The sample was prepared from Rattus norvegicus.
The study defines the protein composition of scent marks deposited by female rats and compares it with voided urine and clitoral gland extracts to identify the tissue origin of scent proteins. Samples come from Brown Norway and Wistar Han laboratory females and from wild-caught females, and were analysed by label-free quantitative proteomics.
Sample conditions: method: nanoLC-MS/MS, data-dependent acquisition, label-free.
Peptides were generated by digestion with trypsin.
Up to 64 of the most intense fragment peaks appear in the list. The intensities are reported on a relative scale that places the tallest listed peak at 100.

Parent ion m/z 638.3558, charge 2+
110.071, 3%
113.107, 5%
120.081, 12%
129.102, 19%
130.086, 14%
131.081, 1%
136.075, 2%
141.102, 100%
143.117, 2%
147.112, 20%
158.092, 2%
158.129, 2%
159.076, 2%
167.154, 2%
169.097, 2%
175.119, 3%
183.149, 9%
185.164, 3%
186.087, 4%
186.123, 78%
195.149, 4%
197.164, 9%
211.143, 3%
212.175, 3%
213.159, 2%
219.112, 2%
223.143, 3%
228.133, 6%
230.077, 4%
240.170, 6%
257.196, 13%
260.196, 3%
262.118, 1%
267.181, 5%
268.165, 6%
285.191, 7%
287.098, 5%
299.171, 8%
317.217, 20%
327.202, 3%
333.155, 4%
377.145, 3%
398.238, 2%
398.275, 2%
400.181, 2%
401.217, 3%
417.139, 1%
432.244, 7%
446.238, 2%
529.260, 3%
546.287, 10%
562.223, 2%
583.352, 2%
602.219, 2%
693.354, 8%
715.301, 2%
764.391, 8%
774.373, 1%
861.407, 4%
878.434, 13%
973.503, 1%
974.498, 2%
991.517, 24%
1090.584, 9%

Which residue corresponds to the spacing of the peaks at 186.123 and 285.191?
With a residue mass of 99.068, valine (V) matches the gap of 99.068.

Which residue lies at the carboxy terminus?
That is lysine (K).

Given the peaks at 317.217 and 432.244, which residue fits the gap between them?
Gap of 115.027 observed, consistent with residue mass 115.027 for aspartate (D).

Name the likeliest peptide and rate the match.
(+57.02)-KVINAFNDGLK - 85%; alternatively K(+57.02)VINAFNDGLK - 5%
These differ only in where the modification sits.

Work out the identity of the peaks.
186.123 [b1] | 991.517 [y9] | 147.112 [y1] | 317.217 [y3] | 129.102 [y1-H2O] | 130.086 [y1-NH3] | 878.434 [y8] | 257.196 [a2] | 120.081 [imm F] | 546.287 [y5] | 1090.584 [y10] | 299.171 [int(INA)] | 764.391 [y7] | 693.354 [y6] | 432.244 [y4] | 285.191 [b2] | 268.165 [b2-NH3] | 228.133 [int(IN)] | 267.181 [b2-H2O] | 287.098 [int(NDG)] | 230.077 [int(ND)] | 333.155 [int(NAF)] | 861.407 [y8-NH3] | 186.087 [int(NA)] | 185.164 [int(VI-CO)] | 260.196 [y2] | 377.145 [int(FND)] | 529.260 [y5-NH3] | 327.202 [int(VIN)] | 974.498 [y9-NH3] | 213.159 [int(VI)] | 398.238 [int(VINA)] | 219.112 [int(AF)] | 583.352 [b5] | 400.181 [int(NDGL)] | 158.092 [int(NA-CO)] | 446.238 [int(INAF)] | 398.275 [b3] | 158.129 [a1] | 973.503 [y9-H2O] | 262.118 [int(FN)]

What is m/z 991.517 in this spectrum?
The peak at m/z 991.517 belongs to y9, i.e. the last 9 residues (INAFNDGLK), charge 1+.

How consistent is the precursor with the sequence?
The mass error is -1.0 ppm, as the calculated m/z is 638.3564.